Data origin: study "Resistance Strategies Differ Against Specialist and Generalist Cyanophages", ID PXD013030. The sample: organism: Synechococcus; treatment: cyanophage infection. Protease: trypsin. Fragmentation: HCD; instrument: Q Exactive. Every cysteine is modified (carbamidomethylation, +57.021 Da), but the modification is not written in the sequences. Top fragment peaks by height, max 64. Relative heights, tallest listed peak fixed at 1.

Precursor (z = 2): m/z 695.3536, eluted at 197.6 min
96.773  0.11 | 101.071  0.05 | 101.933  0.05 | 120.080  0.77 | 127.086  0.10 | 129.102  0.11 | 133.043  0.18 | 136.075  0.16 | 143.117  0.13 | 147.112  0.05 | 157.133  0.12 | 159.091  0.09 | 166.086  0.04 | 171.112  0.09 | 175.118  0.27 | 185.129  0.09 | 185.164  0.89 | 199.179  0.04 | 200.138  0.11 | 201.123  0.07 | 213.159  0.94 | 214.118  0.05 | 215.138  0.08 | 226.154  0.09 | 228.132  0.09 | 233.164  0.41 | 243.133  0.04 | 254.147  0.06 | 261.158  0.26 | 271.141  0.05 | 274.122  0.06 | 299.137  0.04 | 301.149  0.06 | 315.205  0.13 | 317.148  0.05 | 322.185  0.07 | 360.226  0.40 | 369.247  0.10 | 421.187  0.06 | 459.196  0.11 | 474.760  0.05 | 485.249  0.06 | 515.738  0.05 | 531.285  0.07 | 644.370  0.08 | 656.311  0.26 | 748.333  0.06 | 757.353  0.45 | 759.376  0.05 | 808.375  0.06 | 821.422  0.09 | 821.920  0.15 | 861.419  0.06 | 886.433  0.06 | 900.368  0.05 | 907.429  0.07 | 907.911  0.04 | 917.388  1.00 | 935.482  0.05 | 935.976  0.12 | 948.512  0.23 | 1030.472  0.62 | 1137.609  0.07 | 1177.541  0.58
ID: VLFLCTGNYFR (prob. 99%)
Modifications: only the fixed ones
Molecular formula: C65H96N16O16S
Precursor mass error: +1.1 ppm
Cleavages seen: 8 of 10
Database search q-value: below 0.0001
Identified fragments: {"immonium F": 120.080, "immonium C(cam)": 133.043, "immonium Y": 136.075, "y1": 175.118, "a2": 185.164, "b2": 213.159, "int(LF-CO)": 233.164, "int(LF)": 261.158, "int(LC)": 274.122, "y2": 322.185, "b3": 360.226, "int(FLC)": 421.187, "y7(2+)": 459.196, "y3": 485.249, "y8(2+)": 515.738, "y5": 656.311, "y6": 757.353, "y7-NH3": 900.368, "y7": 917.388, "y8": 1030.472, "y9": 1177.541}